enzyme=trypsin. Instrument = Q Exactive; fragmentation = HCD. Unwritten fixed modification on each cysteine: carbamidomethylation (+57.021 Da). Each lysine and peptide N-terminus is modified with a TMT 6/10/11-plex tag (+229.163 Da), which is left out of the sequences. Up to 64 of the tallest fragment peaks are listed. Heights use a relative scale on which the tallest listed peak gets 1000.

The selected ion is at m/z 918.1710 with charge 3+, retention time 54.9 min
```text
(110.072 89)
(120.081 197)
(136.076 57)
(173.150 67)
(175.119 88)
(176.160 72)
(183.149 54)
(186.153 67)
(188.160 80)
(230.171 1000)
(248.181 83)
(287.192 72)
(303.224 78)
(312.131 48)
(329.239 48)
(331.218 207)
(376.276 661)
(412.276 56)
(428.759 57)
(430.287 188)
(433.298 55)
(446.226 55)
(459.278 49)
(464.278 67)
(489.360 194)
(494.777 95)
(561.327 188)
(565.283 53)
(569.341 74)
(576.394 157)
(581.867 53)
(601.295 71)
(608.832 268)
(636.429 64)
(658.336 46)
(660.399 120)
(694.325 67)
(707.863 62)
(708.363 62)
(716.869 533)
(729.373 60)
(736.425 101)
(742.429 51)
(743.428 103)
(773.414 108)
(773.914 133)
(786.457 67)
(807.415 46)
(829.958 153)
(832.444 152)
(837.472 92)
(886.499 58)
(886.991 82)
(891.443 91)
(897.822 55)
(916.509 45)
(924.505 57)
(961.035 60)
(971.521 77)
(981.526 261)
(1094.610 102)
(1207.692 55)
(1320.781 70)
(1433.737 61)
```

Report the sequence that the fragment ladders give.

Precursor (3+) at m/z 918.1710: neutral mass 2751.491 Da.

From a start of water plus a proton (19.018), the y ions read from the C-terminal end:
y1 376.276: +357.258 = K(+229.16)
y2 489.360: +113.084 = L/I
y3 576.394: +87.034 = S
y4 736.425: +160.031 = C(+57.02)
y5 837.472: +101.047 = T
y6 924.505: +87.033 = S
y7 981.526: +57.021 = G
y8 1094.610: +113.084 = L/I
y9 1207.692: +113.082 = L/I
y10 1320.781: +113.089 = L/I
MH+ minus the last y ion: 1431.72 = an unread stretch

b ions, from the N-terminus, starting at a proton (1.007):
b1 331.218: +330.211 = T with the terminal +229.16
b2 430.287: +99.069 = V
b3 561.327: +131.040 = M
b4 660.399: +99.072 = V
b6 832.444: +172.045 = possibly D + G (order not shown)

b 832.444 plus y 1320.781 differs from the neutral mass plus two protons by 600.28 = an unread stretch

That gives TVMV{172.045}{600.28}LLLGSTCSLK; these steps do not settle the rest. L is written for L/I.

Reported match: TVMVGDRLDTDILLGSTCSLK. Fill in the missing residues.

172.045 = GD (calculated 172.048)
600.28 = RLDTD (calculated 600.287)
Its calculated mass is 2751.492 Da, and the precursor gives 2751.491.

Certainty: 0.99
Fragment annotation:
  230.171 cleaved tag
  303.224 a1+
  331.218 b1+
  376.276 y1+
  412.276 b2-H2O+
  430.287 b2+
  489.360 y2+
  494.777 b7++
  561.327 b3+
  576.394 y3+
  608.832 b9++
  660.399 b4+
  707.863 b11-H2O++
  708.363 b11-NH3++
  716.869 b11++
  736.425 y4+
  773.414 b12++
  773.914 b12++ iso1
  829.958 b13++
  832.444 b6+
  837.472 y5+
  886.499 b14++
  924.505 y6+
  961.035 y15++
  971.521 b7-NH3+
  981.526 y7+
  1094.610 y8+
  1207.692 y9+
  1320.781 y10+